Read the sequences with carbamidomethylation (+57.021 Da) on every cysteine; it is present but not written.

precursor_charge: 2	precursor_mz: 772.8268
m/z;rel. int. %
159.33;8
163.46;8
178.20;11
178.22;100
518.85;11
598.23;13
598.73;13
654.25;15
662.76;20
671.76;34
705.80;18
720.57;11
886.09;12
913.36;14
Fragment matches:
ion	m/z
b10-H2O++	598.23
b10-NH3++	598.73
b11-H2O++	662.76
b11++	671.76
b7+	913.36
Sequence: HSDSK[+114.0429]EDDGQEIA, 0.60

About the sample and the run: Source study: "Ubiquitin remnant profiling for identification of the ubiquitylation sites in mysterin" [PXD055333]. The sample originates from Homo sapiens. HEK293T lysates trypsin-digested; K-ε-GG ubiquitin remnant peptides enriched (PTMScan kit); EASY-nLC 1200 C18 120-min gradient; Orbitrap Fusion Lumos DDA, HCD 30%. Sample conditions: strain: HEK293T; material: cells; genotype: mysterin wild type overexpression; extract: K-ε-GG ubiquitin remnant peptide enrichment. The protein sample was treated with trypsin for digestion. The measurements used Orbitrap Fusion Lumos as the mass spectrometer and HCD for fragmentation.